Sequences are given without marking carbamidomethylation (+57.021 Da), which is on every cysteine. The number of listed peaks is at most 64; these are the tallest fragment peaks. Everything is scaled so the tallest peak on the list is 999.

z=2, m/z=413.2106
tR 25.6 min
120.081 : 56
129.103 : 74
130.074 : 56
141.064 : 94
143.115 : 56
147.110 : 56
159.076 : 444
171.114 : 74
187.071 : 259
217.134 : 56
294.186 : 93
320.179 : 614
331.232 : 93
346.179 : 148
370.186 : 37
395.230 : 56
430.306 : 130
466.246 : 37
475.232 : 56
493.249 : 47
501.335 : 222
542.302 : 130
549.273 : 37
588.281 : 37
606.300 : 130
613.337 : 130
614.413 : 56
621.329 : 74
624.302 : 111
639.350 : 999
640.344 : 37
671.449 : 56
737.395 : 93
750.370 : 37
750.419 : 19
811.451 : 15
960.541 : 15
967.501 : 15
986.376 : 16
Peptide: GEPFTFK [confident, 98%]
Modifications: none
Formula: C40H56N8O11
Monoisotopic mass: 824.4069 Da
Error: -0.3 ppm
Explained intensity: 65%
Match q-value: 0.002
Organism: Cicer arietinum
Peak annotations:
120.081 : 56 [imm F]
129.103 : 74 [y1-H2O]
130.074 : 56 [none]
141.064 : 94 [none]
143.115 : 56 [none]
147.110 : 56 [y1]
159.076 : 444 [a2]
171.114 : 74 [none]
187.071 : 259 [b2]
217.134 : 56 [none]
294.186 : 93 [y2]
320.179 : 614 [y5 2+]
331.232 : 93 [none]
346.179 : 148 [internal PFT]
370.186 : 37 [none]
395.230 : 56 [y3]
430.306 : 130 [none]
466.246 : 37 [none]
475.232 : 56 [none]
493.249 : 47 [internal PFTF]
501.335 : 222 [none]
542.302 : 130 [y4]
549.273 : 37 [none]
588.281 : 37 [none]
606.300 : 130 [none]
613.337 : 130 [none]
614.413 : 56 [none]
621.329 : 74 [y5-H2O]
624.302 : 111 [none]
639.350 : 999 [y5]
640.344 : 37 [none]
671.449 : 56 [none]
737.395 : 93 [none]
750.370 : 37 [y6-H2O]
750.419 : 19 [none]
811.451 : 15 [none]
960.541 : 15 [none]
967.501 : 15 [none]
986.376 : 16 [none]

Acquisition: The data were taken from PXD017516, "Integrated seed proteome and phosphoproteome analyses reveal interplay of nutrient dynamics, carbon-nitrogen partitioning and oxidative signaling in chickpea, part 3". Species sampled: Cicer arietinum. Protein cleavage by trypsin. Source instrument: TripleTOF 6600.